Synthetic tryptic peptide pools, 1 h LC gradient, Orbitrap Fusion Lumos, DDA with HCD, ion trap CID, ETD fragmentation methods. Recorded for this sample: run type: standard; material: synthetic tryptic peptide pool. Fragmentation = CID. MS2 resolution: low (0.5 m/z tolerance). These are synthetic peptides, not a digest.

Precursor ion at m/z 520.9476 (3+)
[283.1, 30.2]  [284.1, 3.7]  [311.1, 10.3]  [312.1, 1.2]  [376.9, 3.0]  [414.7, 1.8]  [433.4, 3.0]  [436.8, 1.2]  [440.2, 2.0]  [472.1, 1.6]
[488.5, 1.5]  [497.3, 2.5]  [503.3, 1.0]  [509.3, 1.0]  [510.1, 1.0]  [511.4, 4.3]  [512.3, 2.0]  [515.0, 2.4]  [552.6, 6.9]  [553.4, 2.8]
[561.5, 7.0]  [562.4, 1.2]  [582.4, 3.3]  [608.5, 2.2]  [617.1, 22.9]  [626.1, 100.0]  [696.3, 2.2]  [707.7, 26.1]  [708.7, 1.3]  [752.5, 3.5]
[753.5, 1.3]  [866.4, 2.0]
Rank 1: FYEQQLGLAHQVK
Est. probability: 99%
Could also be: nothing close
PTMs: none
Bonds covered: 9 of 12
Peak labels:
[283.1, 30.2][a2]  [284.1, 3.7][unknown]  [311.1, 10.3][b2]  [312.1, 1.2][unknown]  [376.9, 3.0][y7++]  [414.7, 1.8][unknown]  [433.4, 3.0][y8++]  [436.8, 1.2][unknown]  [440.2, 2.0][b3]  [472.1, 1.6][unknown]
[488.5, 1.5][unknown]  [497.3, 2.5][y9++]  [503.3, 1.0][unknown]  [509.3, 1.0][unknown]  [510.1, 1.0][unknown]  [511.4, 4.3][y4]  [512.3, 2.0][unknown]  [515.0, 2.4][parent-H2O+++]  [552.6, 6.9][unknown]  [553.4, 2.8][unknown]
[561.5, 7.0][y10++]  [562.4, 1.2][unknown]  [582.4, 3.3][y5]  [608.5, 2.2][unknown]  [617.1, 22.9][y11-H2O++]  [626.1, 100.0][y11++]  [696.3, 2.2][b5]  [707.7, 26.1][y12++]  [708.7, 1.3][unknown]  [752.5, 3.5][y7]
[753.5, 1.3][y7 iso1]  [866.4, 2.0][b7]